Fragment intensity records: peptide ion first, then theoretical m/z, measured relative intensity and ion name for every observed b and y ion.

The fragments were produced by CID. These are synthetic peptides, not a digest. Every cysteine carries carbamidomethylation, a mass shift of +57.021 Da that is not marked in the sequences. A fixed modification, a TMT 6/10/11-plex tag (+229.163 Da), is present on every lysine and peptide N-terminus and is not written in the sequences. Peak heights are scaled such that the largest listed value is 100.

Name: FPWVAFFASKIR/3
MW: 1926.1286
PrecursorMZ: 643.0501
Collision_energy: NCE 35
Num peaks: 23
288.203 2 y2
323.234 1 y3 2+
366.750 2 y4 2+
377.239 20 b1
402.269 3 y5 2+
474.291 7 b2
475.803 8 y6 2+
549.337 7 y7 2+
584.856 6 y8 2+
634.390 16 y9 2+
660.371 7 b3
727.430 5 y10 2+
732.493 5 y4
759.439 7 b4
775.956 100 y11 2+
803.530 6 y5
820.474 10 b10 2+
830.476 14 b5
877.016 12 b11 2+
950.598 7 y6
977.545 5 b6
1097.667 4 y7
1168.704 5 y8

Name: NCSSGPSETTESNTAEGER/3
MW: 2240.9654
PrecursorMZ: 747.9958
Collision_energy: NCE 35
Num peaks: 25
361.183 33 y3
490.226 44 y4
504.244 11 b2
547.241 11 y10 2+
561.263 44 y5
591.276 17 b3
597.765 6 y11 2+
662.310 39 y6
678.308 33 b4
705.803 17 y13 2+
735.329 44 b5
776.353 39 y7
782.840 6 y15 2+
832.382 28 b6
863.385 100 y8
869.872 11 y17 2+
919.414 17 b7
949.887 11 y18 2+
992.428 33 y9
1048.457 28 b8
1093.476 22 y10
1149.504 11 b9
1194.523 17 y11
1250.552 11 b10
1379.595 17 b11

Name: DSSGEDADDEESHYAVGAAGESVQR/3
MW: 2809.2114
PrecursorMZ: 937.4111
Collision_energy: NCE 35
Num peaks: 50
345.197 3 b1
432.229 2 b2
487.257 8 y10 2+
489.278 16 y4
519.261 4 b3
522.775 2 y11 2+
576.283 13 b4
604.307 2 y12 2+
618.321 4 y5
672.836 12 y13 2+
675.342 20 y6
705.325 6 b5
716.352 8 y14 2+
746.379 19 y7
780.874 5 y15 2+
802.313 57 b13 2+
817.416 21 y8
820.352 30 b6
845.395 15 y16 2+
874.438 84 y9
883.845 47 b14 2+
891.389 10 b7
902.908 12 y17 2+
919.364 100 b15 2+
960.422 9 y18 2+
968.898 57 b16 2+
973.506 37 y10
995.940 16 y19 2+
997.408 18 b17 2+
1006.416 21 b8
1032.927 22 b18 2+
1044.543 57 y11
1053.454 6 y20 2+
1068.446 22 b19 2+
1096.956 6 b20 2+
1117.975 10 y21 2+
1121.443 15 b9
1146.486 4 y22 2+
1161.478 18 b21 2+
1190.002 6 y23 2+
1204.994 8 b22 2+
1207.607 43 y12
1250.486 10 b10
1254.528 3 b23 2+
1318.557 15 b24 2+
1344.666 8 y13
1379.528 13 b11
1431.698 3 y14
1466.560 19 b12
1603.619 3 b13

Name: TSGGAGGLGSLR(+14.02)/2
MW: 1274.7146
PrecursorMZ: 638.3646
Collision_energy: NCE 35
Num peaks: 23
189.135 14 y1
302.219 5 y2
331.218 30 b1
389.251 1 y3
401.233 2 y9 2+
418.250 21 b2
446.272 14 y4
475.271 10 b3
532.293 17 b4
559.356 8 y5
603.330 38 b5
616.378 97 y6
660.351 15 b6
673.399 43 y7
717.373 58 b7
744.436 14 y8
801.458 14 y9
830.457 40 b8
858.479 63 y10
887.478 23 b9
945.511 100 y11
974.510 58 b10
1087.594 56 b11

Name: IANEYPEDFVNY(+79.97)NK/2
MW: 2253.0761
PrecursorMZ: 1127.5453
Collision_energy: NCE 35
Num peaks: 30
343.254 7 b1
376.276 32 y1
414.291 10 b2
490.319 7 y2
528.334 23 b3
657.377 67 b4
717.829 5 y9 2+
733.348 8 y3
799.360 7 y10 2+
820.440 92 b5
847.391 22 y4
863.882 7 y11 2+
917.493 12 b6
946.460 12 y5
956.422 5 y13 2+
1046.536 41 b7
1093.528 94 y6
1161.562 100 b8
1208.555 15 y7
1308.631 14 b9
1337.598 10 y8
1407.699 23 b10
1434.650 77 y9
1521.742 7 b11
1597.714 26 y10
1726.756 3 y11
1764.772 4 b12
1840.799 9 y12
1878.815 8 b13
1911.836 11 y13

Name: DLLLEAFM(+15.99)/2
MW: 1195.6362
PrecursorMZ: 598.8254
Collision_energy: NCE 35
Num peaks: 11
313.122 52 y2
384.159 32 y3
458.281 2 b2
513.201 21 y4
571.365 16 b3
626.285 9 y5
684.449 33 b4
739.370 1 y6
813.492 60 b5
884.529 98 b6
1031.597 100 b7

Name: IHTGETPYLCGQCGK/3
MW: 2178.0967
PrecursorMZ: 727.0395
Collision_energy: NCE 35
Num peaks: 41
240.660 1 b2 2+
297.168 3 y3 2+
343.254 16 b1
361.197 4 y4 2+
376.276 44 y1
384.216 4 b5 2+
389.708 4 y5 2+
433.297 61 y2
434.740 21 b6 2+
469.723 36 y6 2+
480.313 9 b2
483.266 4 b7 2+
526.265 19 y7 2+
564.798 81 b8 2+
581.361 9 b3
593.328 87 y3
607.797 21 y8 2+
621.340 77 b9 2+
638.382 13 b4
656.323 80 y9 2+
701.355 100 b10 2+
706.847 24 y10 2+
767.425 16 b5
771.368 9 y11 2+
778.408 73 y5
793.895 100 b12 2+
799.879 9 y12 2+
850.403 30 y13 2+
868.473 40 b6
873.911 33 b13 2+
902.421 17 b14 2+
918.932 10 y14 2+
938.439 56 y6
965.525 11 b7
1051.523 13 y7
1128.589 14 b8
1214.586 3 y8
1241.673 21 b9
1311.639 6 y9
1401.703 4 b10
1458.725 3 b11

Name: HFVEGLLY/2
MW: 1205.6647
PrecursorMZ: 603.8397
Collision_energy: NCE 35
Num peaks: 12
295.165 10 y2
400.219 22 b5 2+
456.761 100 b6 2+
465.271 1 y4
513.303 79 b7 2+
514.298 10 b2
594.313 4 y5
613.366 5 b3
742.409 3 b4
799.430 5 b5
912.514 29 b6
1025.598 2 b7

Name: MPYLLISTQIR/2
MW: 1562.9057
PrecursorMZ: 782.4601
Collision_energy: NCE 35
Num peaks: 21
288.203 1 y2
361.211 29 b1
416.262 1 y3
458.263 1 b2
517.309 3 y4
553.832 1 y9 2+
602.358 1 y10 2+
604.341 9 y5
621.327 6 b3
717.425 11 y6
734.411 14 b4
830.509 9 y7
847.495 13 b5
943.594 5 y8
960.579 8 b6
1047.611 5 b7
1106.657 4 y9
1148.659 7 b8
1203.710 100 y10
1276.717 3 b9
1389.801 4 b10

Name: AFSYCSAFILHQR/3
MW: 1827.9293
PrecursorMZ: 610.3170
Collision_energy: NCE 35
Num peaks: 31
175.119 2 y1
220.622 4 y3 2+
277.164 6 y4 2+
301.207 4 b1
303.178 23 y2
333.706 8 y5 2+
407.240 19 y6 2+
440.236 64 y3
442.759 10 y7 2+
448.276 7 b2
486.275 12 y8 2+
535.308 31 b3
553.320 100 y4
566.290 13 y9 2+
647.822 3 y10 2+
666.405 67 y5
691.338 4 y11 2+
698.371 39 b4
763.887 25 b11 2+
764.872 7 y12 2+
813.473 65 y6
827.916 11 b12 2+
858.402 14 b5
884.510 15 y7
945.434 11 b6
971.542 19 y8
1016.471 41 b7
1131.573 2 y9
1163.539 19 b8
1276.623 6 b9
1389.707 7 b10

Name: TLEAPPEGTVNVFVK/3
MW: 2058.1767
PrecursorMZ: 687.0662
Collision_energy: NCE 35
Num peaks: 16
376.276 65 y1
467.800 4 y6 2+
475.344 65 y2
573.345 13 b3
611.356 4 y9 2+
622.413 100 y3
644.382 35 b4
659.882 30 y10 2+
708.408 9 y11 2+
721.481 22 y4
835.524 48 y5
864.990 4 y14 2+
934.592 4 y6
967.530 4 b7
1125.599 4 b9
1224.667 4 b10

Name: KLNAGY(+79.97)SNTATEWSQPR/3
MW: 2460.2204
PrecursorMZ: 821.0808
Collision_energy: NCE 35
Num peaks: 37
272.172 2 y2
350.760 4 b2 2+
400.230 4 y3
401.696 1 y6 2+
407.781 9 b3 2+
443.300 5 b4 2+
452.220 1 y7 2+
471.810 7 b5 2+
487.262 6 y4
587.428 2 b1
593.325 8 b6 2+
636.841 3 b7 2+
638.799 2 y11 2+
673.342 15 y5
693.863 10 b8 2+
700.512 3 b2
744.387 6 b9 2+
760.314 2 y12 2+
779.905 9 b10 2+
788.825 100 y13 2+
802.384 9 y6
814.555 3 b3
830.429 2 b11 2+
881.365 4 y15 2+
885.592 9 b4
894.950 10 b12 2+
903.432 11 y7
974.469 10 y8
987.990 3 b13 2+
1031.506 2 b14 2+
1075.517 4 y9
1095.535 6 b15 2+
1144.062 4 b16 2+
1185.643 1 b6
1189.560 2 y10
1276.592 3 y11
1487.766 1 b9

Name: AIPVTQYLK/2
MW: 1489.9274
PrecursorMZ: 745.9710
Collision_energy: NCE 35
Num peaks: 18
301.207 26 b1
376.276 9 y1
414.291 38 b2
489.360 7 y2
511.344 1 b3
539.329 2 y7 2+
595.871 3 y8 2+
610.413 5 b4
652.423 8 y3
711.460 2 b5
780.482 4 y4
839.519 3 b6
881.529 11 y5
980.598 2 y6
1002.582 5 b7
1077.651 100 y7
1115.666 6 b8
1190.735 8 y8